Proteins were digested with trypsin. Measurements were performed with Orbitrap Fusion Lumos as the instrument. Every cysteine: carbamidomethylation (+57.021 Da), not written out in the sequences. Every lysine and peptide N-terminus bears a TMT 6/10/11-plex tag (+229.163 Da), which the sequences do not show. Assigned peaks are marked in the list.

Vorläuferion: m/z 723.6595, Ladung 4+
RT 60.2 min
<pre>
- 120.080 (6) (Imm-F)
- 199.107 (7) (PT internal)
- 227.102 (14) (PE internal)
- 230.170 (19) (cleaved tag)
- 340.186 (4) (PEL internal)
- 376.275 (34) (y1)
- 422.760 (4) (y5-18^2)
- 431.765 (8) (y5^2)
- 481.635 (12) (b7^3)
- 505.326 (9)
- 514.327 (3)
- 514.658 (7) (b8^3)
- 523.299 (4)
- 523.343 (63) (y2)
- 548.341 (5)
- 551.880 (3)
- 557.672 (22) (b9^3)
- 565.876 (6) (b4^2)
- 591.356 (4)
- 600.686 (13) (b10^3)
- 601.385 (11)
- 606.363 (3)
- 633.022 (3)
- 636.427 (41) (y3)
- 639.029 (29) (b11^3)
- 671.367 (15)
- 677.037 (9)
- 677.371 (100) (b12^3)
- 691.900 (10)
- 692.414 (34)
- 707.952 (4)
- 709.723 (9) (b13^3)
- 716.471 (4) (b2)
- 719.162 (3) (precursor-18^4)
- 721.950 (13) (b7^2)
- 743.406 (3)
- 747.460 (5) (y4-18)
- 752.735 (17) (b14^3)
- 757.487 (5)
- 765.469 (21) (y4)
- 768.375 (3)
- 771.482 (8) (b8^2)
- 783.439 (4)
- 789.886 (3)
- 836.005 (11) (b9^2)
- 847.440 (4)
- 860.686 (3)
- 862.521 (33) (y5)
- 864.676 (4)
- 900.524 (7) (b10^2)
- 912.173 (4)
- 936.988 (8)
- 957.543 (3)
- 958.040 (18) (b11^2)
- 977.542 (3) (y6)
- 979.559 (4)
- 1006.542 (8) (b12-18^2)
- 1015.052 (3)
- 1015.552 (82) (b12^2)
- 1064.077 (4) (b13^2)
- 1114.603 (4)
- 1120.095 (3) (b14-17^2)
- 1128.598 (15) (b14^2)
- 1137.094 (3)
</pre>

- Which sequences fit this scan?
  KEGKPTNVEEDDPELFK
Match confidence: firm, 99%

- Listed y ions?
  y1, y2, y3, y4, y5 and y6.

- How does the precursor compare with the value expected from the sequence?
  Calc. m/z 723.6598, error -0.4 ppm.